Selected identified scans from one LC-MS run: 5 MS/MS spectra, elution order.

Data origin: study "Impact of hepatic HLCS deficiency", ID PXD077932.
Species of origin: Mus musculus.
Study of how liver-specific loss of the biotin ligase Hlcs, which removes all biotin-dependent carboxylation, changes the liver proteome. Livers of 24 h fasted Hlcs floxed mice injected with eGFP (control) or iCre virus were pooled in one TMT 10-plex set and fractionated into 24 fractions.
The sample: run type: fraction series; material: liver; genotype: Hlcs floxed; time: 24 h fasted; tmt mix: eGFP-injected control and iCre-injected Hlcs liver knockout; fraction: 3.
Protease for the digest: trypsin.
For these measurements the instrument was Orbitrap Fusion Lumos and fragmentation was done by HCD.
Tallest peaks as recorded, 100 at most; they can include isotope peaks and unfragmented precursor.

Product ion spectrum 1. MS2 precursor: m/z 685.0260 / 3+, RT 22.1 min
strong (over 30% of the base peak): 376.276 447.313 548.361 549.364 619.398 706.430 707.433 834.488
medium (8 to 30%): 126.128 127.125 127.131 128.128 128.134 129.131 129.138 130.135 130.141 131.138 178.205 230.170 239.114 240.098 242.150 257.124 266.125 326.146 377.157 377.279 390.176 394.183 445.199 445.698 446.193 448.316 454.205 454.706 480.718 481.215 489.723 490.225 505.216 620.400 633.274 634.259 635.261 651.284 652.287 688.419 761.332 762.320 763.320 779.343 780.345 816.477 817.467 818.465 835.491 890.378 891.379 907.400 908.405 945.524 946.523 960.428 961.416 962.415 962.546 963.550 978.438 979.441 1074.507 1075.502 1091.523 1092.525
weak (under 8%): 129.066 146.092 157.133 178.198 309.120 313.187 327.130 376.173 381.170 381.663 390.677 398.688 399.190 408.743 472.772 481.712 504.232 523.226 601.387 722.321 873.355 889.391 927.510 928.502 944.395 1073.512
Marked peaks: 376.276 y1, 447.313 y2, 548.361 y3, 619.398 y4, 706.430 y5, 834.488 y6, 962.546 y7, 257.124 b2, 394.183 b3, 651.284 b5, 326.146 b5++, 779.343 b6, 390.176 b6++, 907.400 b7, 454.205 b7++, 978.438 b8, 489.723 b8++, 1091.523 b9, 601.387 y4-H2O, 688.419 y5-H2O, 816.477 y6-H2O, 817.467 y6-NH3, 408.743 y6-H2O++, 945.524 y7-NH3, 472.772 y7-H2O++, 239.114 b2-H2O, 240.098 b2-NH3, 376.173 b3-H2O, 377.157 b3-NH3, 504.232 b4-H2O, 505.216 b4-NH3, 633.274 b5-H2O, 634.259 b5-NH3, 761.332 b6-H2O, 762.320 b6-NH3, 381.170 b6-H2O++, 381.663 b6-NH3++, 889.391 b7-H2O, 890.378 b7-NH3, 445.199 b7-H2O++, 960.428 b8-H2O, 961.416 b8-NH3, 480.718 b8-H2O++, 1073.512 b9-H2O, 242.150 internal LQ, 266.125 internal QH, 313.187 internal QAL, 523.226 internal QHQE, 230.170 intact tag, 126.128 reporter ion, 127.125 reporter ion, 127.131 reporter ion, 128.128 reporter ion, 128.134 reporter ion, 129.131 reporter ion, 129.138 reporter ion, 130.135 reporter ion, 130.141 reporter ion, 131.138 reporter ion, 377.279 y1 isotope, 390.677 b6++ isotope, 448.316 y2 isotope, 454.706 b7++ isotope, 481.215 b8-H2O++ isotope, 490.225 b8++ isotope, 549.364 y3 isotope, 620.400 y4 isotope, 635.261 b5-NH3 isotope, 652.287 b5 isotope, 707.433 y5 isotope, 763.320 b6-NH3 isotope, 780.345 b6 isotope, 818.465 y6-NH3 isotope, 835.491 y6 isotope, 891.379 b7-NH3 isotope, 908.405 b7 isotope, 946.523 y7-NH3 isotope, 962.415 b8-NH3 isotope, 963.550 y7 isotope, 979.441 b8 isotope, 1092.525 b9 isotope
First choice: QQHQEQQALQQSATAK(+229.16) (0.99)
Precursor error: +0.5 ppm | Cleavages seen: 13 of 15 | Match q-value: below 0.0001

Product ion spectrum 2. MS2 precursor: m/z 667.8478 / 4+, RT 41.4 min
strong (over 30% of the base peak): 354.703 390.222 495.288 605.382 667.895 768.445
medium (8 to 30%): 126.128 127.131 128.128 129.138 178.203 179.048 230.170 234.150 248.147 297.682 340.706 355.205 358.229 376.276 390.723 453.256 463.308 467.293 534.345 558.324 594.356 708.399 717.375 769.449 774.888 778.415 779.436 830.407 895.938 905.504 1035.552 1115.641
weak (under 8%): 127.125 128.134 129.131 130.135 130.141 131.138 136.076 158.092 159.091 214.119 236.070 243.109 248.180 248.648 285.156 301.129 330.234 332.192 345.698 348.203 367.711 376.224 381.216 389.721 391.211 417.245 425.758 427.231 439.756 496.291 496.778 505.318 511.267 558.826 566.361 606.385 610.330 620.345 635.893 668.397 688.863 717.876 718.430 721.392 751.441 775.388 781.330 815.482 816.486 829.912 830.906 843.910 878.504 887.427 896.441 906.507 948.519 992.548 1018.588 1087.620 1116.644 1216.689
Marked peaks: 376.276 y1, 463.308 y2, 534.345 y3, 605.382 y4, 768.445 y5, 905.504 y6, 453.256 y6++, 1018.588 y7, 1115.641 y8, 558.324 y8++, 1216.689 y9, 688.863 y10++, 717.375 y11++, 774.888 y12++, 895.938 y14++, 358.229 b2, 495.288 b3, 248.147 b3++, 594.356 b4, 297.682 b4++, 708.399 b5, 354.703 b5++, 779.436 b6, 390.222 b6++, 878.504 b7, 439.756 b7++, 992.548 b8, 496.778 b8++, 829.912 y13-H2O++, 830.407 y13-NH3++, 887.427 y14-NH3++, 345.698 b5-H2O++, 381.216 b6-H2O++, 330.234 a2, 467.293 a3, 566.361 a4, 751.441 a6, 214.119 internal VN, 243.109 internal NQ, 285.156 internal VNA, 301.129 internal HY, 348.203 internal PLH, 511.267 internal PLHY, 136.076 immonium Y, 230.170 intact tag, 126.128 reporter ion, 127.125 reporter ion, 127.131 reporter ion, 128.128 reporter ion, 128.134 reporter ion, 129.131 reporter ion, 129.138 reporter ion, 130.135 reporter ion, 130.141 reporter ion, 131.138 reporter ion, 248.648 b3++ isotope, 355.205 b5++ isotope, 390.723 b6++ isotope, 496.291 b3 isotope, 558.826 y8++ isotope, 606.385 y4 isotope, 717.876 y11++ isotope, 769.449 y5 isotope, 775.388 y12++ isotope, 830.906 y13-NH3++ isotope, 896.441 y14++ isotope, 906.507 y6 isotope, 1116.644 y8 isotope
First choice: (+229.16)-GAHVNAVNQN(+0.98)GC(+57.02)TPLHYAASK(+229.16) (0.99)
Precursor error: +1.0 ppm | Cleavages seen: 19 of 20 | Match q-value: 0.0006

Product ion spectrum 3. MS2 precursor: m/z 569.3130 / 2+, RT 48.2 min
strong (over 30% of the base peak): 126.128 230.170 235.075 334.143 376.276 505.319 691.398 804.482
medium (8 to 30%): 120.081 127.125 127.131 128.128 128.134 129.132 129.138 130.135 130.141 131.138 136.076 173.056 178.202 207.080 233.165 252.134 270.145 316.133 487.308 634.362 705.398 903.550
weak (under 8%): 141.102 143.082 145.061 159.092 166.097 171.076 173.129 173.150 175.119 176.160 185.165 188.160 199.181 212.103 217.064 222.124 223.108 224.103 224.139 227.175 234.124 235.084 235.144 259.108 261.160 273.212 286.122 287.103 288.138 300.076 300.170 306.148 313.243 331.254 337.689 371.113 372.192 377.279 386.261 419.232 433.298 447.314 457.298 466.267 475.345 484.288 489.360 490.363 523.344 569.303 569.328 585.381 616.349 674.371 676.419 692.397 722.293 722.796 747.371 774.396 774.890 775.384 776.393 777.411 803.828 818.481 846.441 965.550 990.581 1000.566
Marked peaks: 376.276 y1, 505.319 y2, 691.398 y3, 804.482 y4, 903.550 y5, 990.581 y6, 235.075 b2, 334.143 b3, 487.308 y2-H2O, 674.371 y3-NH3, 171.076 b2-CH4SO, 217.064 b2-H2O, 270.145 b3-CH4SO, 316.133 b3-H2O, 207.080 a2, 306.148 a3, 300.170 internal IW, 159.092 immonium W, 230.170 intact tag, 126.128 reporter ion, 127.125 reporter ion, 127.131 reporter ion, 128.128 reporter ion, 128.134 reporter ion, 129.132 reporter ion, 129.138 reporter ion, 130.135 reporter ion, 130.141 reporter ion, 131.138 reporter ion, 377.279 y1 isotope, 692.397 y3 isotope
First choice: M(+15.99)SVIWEK(+229.16) (0.99)
Precursor error: +1.0 ppm | Cleavages seen: 6 of 6 | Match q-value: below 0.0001

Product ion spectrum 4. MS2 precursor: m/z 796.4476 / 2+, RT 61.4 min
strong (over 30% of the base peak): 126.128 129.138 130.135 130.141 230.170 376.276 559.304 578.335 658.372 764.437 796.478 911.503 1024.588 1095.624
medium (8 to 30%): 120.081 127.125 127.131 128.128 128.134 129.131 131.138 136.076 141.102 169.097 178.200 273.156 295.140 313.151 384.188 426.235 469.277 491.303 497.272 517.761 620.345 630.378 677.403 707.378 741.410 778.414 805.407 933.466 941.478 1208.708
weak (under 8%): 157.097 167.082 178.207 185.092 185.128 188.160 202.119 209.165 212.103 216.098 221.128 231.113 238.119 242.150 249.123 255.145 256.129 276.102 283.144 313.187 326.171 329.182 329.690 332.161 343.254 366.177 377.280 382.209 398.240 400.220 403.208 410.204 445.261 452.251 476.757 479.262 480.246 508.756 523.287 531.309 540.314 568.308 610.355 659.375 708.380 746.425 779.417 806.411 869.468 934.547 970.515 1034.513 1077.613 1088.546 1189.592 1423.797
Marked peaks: 376.276 y1, 491.303 y2, 578.335 y3, 677.403 y4, 764.437 y5, 911.503 y6, 1024.588 y7, 1095.624 y8, 1208.708 y9, 1423.797 y11, 169.097 b2, 256.129 b3, 384.188 b4, 497.272 b5, 568.308 b6, 746.425 y5-H2O, 1077.613 y8-H2O, 238.119 b3-H2O, 366.177 b4-H2O, 479.262 b5-H2O, 480.246 b5-NH3, 141.102 a2, 469.277 a5, 540.314 a6, 157.097 internal PS-CO, 167.082 internal PS-H2O, 185.092 internal PS, 185.128 internal LA, 216.098 internal SQ, 242.150 internal QL, 295.140 internal PSQ-H2O, 313.151 internal PSQ, 313.187 internal QLA, 329.182 internal SQL, 400.220 internal SQLA, 426.235 internal PSQL, 610.355 internal PSQLAL, 120.081 immonium F, 230.170 intact tag, 126.128 reporter ion, 127.125 reporter ion, 127.131 reporter ion, 128.128 reporter ion, 128.134 reporter ion, 129.131 reporter ion, 129.138 reporter ion, 130.135 reporter ion, 130.141 reporter ion, 131.138 reporter ion, 377.280 y1 isotope
First choice: APSQLALFSVSDK(+229.16) (0.99)
Precursor error: -0.9 ppm | Cleavages seen: 11 of 12 | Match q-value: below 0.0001

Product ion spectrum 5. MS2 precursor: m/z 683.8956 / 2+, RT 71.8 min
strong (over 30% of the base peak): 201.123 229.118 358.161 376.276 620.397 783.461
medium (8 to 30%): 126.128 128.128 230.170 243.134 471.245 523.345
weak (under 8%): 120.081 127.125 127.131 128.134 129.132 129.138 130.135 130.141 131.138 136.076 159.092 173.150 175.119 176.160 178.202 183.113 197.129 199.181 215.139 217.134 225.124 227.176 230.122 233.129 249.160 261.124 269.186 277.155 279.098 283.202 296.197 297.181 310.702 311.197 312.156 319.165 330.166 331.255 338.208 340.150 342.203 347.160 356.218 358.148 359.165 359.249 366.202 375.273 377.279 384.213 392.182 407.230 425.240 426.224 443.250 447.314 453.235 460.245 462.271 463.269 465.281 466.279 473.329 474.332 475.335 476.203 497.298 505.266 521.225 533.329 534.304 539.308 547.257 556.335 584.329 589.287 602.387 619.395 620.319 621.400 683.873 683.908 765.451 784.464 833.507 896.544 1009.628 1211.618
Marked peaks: 376.276 y1, 523.345 y2, 620.397 y3, 783.461 y4, 896.544 y5, 1009.628 y6, 229.118 b2, 358.161 b3, 471.245 b4, 584.329 b5, 359.249 y1-NH3, 602.387 y3-H2O, 765.451 y4-H2O, 340.150 b3-H2O, 453.235 b4-H2O, 201.123 a2, 330.166 a3, 443.250 a4, 556.335 a5, 199.181 internal LL-CO, 215.139 internal LE-CO, 225.124 internal LE-H2O, 227.176 internal LL, 233.129 internal YP-CO, 243.134 internal LE, 249.160 internal LY-CO, 261.124 internal YP, 277.155 internal LY, 338.208 internal LEL-H2O, 356.218 internal LEL, 120.081 immonium F, 136.076 immonium Y, 230.170 intact tag, 126.128 reporter ion, 127.125 reporter ion, 127.131 reporter ion, 128.128 reporter ion, 128.134 reporter ion, 129.132 reporter ion, 129.138 reporter ion, 130.135 reporter ion, 130.141 reporter ion, 131.138 reporter ion, 230.122 b2 isotope, 359.165 b3 isotope, 377.279 y1 isotope, 621.400 y3 isotope, 784.464 y4 isotope
First choice: DLELLYPFK(+229.16) (0.99)
Precursor error: +1.4 ppm | Cleavages seen: 7 of 8 | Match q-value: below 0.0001